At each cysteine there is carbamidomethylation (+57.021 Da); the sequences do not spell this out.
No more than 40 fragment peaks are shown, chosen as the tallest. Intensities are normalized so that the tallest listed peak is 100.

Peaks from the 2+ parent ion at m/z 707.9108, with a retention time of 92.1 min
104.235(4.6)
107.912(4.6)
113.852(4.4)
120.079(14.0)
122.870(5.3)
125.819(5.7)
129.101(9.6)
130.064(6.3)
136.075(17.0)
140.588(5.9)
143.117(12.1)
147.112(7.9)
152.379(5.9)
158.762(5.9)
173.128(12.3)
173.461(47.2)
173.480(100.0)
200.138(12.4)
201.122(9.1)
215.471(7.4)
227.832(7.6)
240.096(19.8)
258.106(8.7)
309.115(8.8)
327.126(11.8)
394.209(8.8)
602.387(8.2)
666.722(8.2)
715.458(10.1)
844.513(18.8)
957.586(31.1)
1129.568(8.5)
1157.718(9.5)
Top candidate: EQSILELGTLLAK, very high, 99%
Calculated monoisotopic mass: 1413.8079 Da
Mass error: -0.6 ppm
Bond coverage: 6 of 12
From protein: 26S proteasome non-ATPase regulatory subunit 11B (ROHU_031324, A0A498LWM7)
Protein positions: 47-59
Protein's organism: Labeo rohita
Peak annotations: y1-H2O = 129.101, y1 = 147.112, y2-H2O = 200.138, y2-NH3 = 201.122, b2-H2O = 240.096, b2 = 258.106, b3-H2O = 327.126, y6 = 602.387, y7 = 715.458, y8 = 844.513, y9 = 957.586, y11 = 1157.718

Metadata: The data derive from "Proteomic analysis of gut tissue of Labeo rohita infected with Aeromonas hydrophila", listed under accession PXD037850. Source species: Labeo rohita. The sample was digested using trypsin. Measured on Orbitrap Fusion (HCD).